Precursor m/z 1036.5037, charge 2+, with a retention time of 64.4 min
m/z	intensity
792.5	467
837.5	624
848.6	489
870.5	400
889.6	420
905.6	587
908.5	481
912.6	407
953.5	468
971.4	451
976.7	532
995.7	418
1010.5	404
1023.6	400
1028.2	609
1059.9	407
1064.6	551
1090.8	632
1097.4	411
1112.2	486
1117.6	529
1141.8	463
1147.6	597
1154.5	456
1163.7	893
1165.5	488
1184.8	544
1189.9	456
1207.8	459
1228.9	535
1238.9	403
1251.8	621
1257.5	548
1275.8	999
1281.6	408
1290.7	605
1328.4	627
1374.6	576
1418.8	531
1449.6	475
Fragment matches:
792.5	y7
905.6	y8
1147.6	y10
1275.8	y11
1374.6	y12
Sequences that fit:
* SFGENYVQELLEKASDSR, probability 90%
Mods: none
Precursor mass error: +3.4 ppm
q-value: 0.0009
Organism: Pogona vitticeps

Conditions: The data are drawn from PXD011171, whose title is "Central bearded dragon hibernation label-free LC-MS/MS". The sample comes from Pogona vitticeps. Peptides were produced with trypsin as the protease. The instrument was Orbitrap Fusion Lumos. Expect fragment mass errors of up to 0.5 m/z.